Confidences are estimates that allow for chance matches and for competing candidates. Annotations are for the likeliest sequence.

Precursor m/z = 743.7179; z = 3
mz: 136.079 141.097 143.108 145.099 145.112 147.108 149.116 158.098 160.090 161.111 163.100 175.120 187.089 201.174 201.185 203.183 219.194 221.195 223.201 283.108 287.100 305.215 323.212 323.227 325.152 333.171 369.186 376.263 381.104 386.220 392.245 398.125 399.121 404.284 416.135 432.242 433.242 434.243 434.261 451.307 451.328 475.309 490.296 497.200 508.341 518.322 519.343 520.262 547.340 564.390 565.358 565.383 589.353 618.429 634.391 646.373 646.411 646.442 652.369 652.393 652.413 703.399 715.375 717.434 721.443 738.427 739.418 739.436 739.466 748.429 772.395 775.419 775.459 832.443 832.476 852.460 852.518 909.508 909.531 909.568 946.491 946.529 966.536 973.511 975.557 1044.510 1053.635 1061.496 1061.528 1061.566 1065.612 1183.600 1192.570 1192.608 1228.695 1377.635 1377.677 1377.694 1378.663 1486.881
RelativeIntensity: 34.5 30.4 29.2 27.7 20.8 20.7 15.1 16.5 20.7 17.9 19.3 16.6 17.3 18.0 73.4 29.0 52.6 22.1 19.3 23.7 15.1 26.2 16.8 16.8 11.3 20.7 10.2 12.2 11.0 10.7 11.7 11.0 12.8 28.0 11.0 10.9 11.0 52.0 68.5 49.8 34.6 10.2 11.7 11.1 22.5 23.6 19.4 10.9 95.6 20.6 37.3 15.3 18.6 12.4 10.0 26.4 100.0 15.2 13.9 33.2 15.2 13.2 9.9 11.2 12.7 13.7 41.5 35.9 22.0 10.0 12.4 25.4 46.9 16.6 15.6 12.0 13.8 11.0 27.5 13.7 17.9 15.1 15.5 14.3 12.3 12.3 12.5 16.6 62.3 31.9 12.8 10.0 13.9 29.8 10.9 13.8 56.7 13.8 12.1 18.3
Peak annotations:
508.341 → y2
565.358 → y3
652.393 → y4
739.418 → y5
852.518 → y6
909.531 → y7
434.261 → b1
547.340 → b2
646.411 → b3
775.459 → b4
832.476 → b5
946.529 → b6
1061.528 → b7
1192.570 → b8
1377.677 → b10
634.391 → y4-H2O
1044.510 → b7-NH3
519.343 → a2
287.100 → int. GND
305.215 → cleaved tag
Assignment: [iTRAQ8plex]-ELVEGNDMQGLSSGGK[iTRAQ8plex], almost certain
PTMs: an iTRAQ 8-plex tag on the N-terminus and an iTRAQ 8-plex tag on K16
Elemental formula: C79[13C]14H157N25[15N]2O33S
Precursor error: -11.2 ppm
Backbone bonds with an ion: 14 of 15
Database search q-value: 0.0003
Protein: Acyl-CoA dehydrogenase IBR3 (Ahy_Scaffold6g108257, A0A444WQ05)
Protein's organism: Arachis hypogaea
Residues the ladder does not order: G15-K16

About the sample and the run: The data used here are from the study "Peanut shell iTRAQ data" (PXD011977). The sample analysed here came from Arachis hypogaea. Sample details: run type: fraction series; material: shell; extract: high-pH reversed-phase peptide fraction; itraq channels: mixed treatment conditions. Proteins were digested with trypsin. MS used: TripleTOF 5600.